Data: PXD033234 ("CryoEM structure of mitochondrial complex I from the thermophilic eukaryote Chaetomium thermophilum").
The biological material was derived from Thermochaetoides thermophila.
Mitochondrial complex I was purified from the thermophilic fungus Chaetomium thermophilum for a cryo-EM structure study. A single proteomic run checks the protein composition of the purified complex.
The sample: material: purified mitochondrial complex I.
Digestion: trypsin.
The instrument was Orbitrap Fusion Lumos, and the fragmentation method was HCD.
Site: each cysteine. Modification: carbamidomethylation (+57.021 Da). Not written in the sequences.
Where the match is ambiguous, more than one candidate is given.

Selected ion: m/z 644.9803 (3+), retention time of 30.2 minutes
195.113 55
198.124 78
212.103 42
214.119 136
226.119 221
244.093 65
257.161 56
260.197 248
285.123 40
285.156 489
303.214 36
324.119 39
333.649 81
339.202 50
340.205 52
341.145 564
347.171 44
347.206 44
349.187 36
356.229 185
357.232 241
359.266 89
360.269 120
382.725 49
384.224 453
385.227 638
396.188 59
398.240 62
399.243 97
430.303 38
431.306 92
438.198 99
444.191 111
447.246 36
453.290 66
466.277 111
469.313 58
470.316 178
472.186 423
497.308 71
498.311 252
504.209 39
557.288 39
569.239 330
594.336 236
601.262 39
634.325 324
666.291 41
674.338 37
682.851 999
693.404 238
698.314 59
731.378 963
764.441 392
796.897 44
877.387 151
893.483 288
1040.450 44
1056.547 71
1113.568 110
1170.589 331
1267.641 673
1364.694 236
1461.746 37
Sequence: PQDMPPPGGYEAVQYKR
ID confidence: confident, 99%
Also possible: n/a
Calculated mass: 1931.9200 Da; Error: -0.5 ppm
Fragment matches: {"y2 +KR": 303.214, "y3 +Y": 466.277, "y4 +Q": 594.336, "y5 +V": 693.404, "y5++": 347.206, "y6 +A": 764.441, "y6++": 382.725, "y7 +E": 893.483, "y7++": 447.246, "y8 +Y": 1056.547, "y9 +G": 1113.568, "y9++": 557.288, "y10 +G": 1170.589, "y11 +P": 1267.641, "y11++": 634.325, "y12 +P": 1364.694, "y12++": 682.851, "y13 +P": 1461.746, "y13++": 731.378, "y14++ +M": 796.897, "b2 +PQ": 226.119, "b3 +D": 341.145, "b4 +M": 472.186, "b5 +P": 569.239, "b6 +P": 666.291, "b9 +PGG": 877.387, "b10 +Y": 1040.450, "y12-NH3++": 674.338, "b3-NH3": 324.119, "a2": 198.124, "a4": 444.191, "internal PP": 195.113, "internal PGG": 212.103, "internal QD": 244.093, "internal PPPG": 349.187, "internal PGGYE": 504.209, "internal PPGGYE": 601.262}